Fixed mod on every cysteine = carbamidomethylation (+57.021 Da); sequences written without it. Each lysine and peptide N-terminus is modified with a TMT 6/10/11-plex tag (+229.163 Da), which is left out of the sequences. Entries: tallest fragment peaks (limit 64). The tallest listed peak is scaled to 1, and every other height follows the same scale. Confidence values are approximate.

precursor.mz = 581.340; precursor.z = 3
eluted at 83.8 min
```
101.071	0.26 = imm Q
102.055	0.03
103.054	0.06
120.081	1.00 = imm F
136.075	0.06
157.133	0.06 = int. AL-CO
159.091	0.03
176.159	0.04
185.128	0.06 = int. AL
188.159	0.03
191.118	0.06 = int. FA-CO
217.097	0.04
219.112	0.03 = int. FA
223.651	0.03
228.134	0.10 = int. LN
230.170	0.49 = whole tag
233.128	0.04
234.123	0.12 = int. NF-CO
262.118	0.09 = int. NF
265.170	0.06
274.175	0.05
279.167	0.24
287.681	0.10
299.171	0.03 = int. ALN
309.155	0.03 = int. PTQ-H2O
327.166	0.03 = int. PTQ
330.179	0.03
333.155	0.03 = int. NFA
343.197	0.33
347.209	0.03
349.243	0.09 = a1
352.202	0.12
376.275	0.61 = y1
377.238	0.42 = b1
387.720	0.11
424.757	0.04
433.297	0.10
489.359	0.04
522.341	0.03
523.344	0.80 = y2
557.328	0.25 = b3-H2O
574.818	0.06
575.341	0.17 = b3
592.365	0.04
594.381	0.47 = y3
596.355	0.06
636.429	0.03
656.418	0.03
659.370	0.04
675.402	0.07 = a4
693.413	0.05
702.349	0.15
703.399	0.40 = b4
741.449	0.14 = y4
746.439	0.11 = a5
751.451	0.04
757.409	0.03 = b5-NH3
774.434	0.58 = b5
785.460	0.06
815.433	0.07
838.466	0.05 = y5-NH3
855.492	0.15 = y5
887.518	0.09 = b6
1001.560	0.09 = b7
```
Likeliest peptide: FPTQALNFAFK - 0.99
Theoretical neutral mass: 1740.9969 Da; Share of listed intensity explained: 75%; Cleavages seen: 9 of 10; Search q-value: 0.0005; Order not shown by the fragments: P2-T3

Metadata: Organism: Oreochromis niloticus niloticus. Experimental condition: fraction: 10. Protein digestion was performed with trypsin. Instrument: Q Exactive, HCD.